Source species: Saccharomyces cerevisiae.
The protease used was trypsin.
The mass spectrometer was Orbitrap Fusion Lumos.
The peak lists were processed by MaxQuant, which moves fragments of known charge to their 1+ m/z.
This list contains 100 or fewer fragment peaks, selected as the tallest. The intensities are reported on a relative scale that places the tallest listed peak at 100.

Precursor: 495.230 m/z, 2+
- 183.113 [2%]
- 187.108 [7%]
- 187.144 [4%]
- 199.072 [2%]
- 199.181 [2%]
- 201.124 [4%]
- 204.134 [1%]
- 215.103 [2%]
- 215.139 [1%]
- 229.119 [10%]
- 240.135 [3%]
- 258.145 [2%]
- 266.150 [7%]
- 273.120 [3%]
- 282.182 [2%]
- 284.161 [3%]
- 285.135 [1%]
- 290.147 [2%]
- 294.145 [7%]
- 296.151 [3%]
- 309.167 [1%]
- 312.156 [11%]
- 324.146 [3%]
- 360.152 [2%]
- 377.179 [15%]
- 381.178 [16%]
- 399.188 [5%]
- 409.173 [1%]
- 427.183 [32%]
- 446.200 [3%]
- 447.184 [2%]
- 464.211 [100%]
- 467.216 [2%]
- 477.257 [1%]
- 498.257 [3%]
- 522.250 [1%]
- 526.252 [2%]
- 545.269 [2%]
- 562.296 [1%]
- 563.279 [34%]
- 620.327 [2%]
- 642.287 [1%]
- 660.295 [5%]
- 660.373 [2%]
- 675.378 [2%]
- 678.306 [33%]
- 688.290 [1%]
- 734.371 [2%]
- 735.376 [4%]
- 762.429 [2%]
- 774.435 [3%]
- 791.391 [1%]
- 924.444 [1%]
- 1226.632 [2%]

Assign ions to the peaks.
290.147  y2
377.179  y3
464.211  y4
563.279  y5
678.306  y6
791.391  y7
199.072  b2
312.156  b3
427.183  b4
526.252  b5
273.120  y2-17
360.152  y3-17
446.200  y4-18
447.184  y4-17
545.269  y5-18
660.295  y6-18
294.145  b3-18
409.173  b4-18
284.161  a3
399.188  a4
498.257  a5
183.113  int(SL-18)
187.108  int(VS)
201.124  int(SL)
215.103  int(DV)
229.119  int(LD)

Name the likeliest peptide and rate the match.
  [Gln->pyro-Glu]-QSLDVSSDR	99%

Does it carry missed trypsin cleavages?
The peptide contains none.

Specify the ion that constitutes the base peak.
At m/z 464.211: y4, corresponding to the last 4 residues (SSDR), charge 1+.

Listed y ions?
y2, y3, y4, y5, y6 and y7.